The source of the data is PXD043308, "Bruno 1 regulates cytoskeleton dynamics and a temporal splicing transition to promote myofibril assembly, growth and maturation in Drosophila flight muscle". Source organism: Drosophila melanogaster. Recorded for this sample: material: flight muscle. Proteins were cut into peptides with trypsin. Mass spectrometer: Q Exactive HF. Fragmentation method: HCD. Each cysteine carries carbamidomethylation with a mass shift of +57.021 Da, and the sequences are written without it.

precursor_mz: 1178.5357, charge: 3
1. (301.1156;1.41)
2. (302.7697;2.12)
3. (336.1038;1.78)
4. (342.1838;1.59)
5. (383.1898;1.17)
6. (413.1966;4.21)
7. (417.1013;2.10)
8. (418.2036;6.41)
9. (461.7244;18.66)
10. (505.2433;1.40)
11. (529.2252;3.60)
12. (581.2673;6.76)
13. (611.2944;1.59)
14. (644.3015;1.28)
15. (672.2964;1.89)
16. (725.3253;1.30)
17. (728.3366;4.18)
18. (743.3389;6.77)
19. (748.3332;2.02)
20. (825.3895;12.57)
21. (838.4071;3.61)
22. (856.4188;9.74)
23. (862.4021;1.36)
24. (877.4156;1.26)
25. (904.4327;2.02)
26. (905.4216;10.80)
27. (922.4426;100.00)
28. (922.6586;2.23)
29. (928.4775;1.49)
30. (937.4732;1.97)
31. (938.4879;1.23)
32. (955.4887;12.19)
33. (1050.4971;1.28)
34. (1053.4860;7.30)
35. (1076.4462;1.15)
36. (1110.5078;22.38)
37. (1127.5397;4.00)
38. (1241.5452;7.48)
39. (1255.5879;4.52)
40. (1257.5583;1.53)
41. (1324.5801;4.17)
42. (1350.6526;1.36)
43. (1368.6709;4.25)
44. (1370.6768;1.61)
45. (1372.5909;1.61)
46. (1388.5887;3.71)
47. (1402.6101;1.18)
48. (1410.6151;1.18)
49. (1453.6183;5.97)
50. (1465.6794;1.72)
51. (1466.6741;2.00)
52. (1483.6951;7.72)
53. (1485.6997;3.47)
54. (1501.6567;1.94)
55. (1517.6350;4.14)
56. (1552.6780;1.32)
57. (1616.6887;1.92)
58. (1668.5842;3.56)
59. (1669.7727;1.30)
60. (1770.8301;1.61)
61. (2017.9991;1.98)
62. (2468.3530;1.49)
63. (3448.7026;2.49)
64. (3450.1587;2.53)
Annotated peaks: 418.2036 is y3, 581.2673 is y4, 728.3366 is y5, 825.3895 is y6, 413.1966 is y6(2+), 922.4426 is y7, 461.7244 is y7(2+), 1053.4860 is y8, 1110.5078 is y9, 1241.5452 is y10, 1388.5887 is y11, 1517.6350 is y12, 1616.6887 is y13, 672.2964 is b5, 743.3389 is b6, 856.4188 is b7, 955.4887 is b8, 1127.5397 is b10, 1255.5879 is b11, 1368.6709 is b12, 1483.6951 is b13, 1669.7727 is b14, 1770.8301 is b15, 904.4327 is y7-18, 905.4216 is y7-17, 1324.5801 is y11-64, 1453.6183 is y12-64, 725.3253 is b6-18, 838.4071 is b7-18, 937.4732 is b8-18, 1350.6526 is b12-18, 1465.6794 is b13-18, 1466.6741 is b13-17, 877.4156 is b15-17(2+), 644.3015 is a5, 301.1156 is internal GDQ, 336.1038 is internal M[Oxidation]MG, 342.1838 is internal PPF, 505.2433 is internal PPFY, 748.3332 is internal PPFYNE
Shortlist:
  EIEHYALVGDQLDWTFVEM[Oxidation]MGMPPFYNER 0.90
  EIEHYALVGDQLDWTFVEMM[Oxidation]GMPPFYNER 0.10
Modifications: oxidation on M19 | Chemical formula: C160H229N37O48S3 | Calculated monoisotopic mass: 3532.5778 Da | Mass error: +2.1 ppm | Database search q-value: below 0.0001 | Neutral mass: 3532.585 Da | Order taken from the database: E1-Y5, G9-D10, N27-R29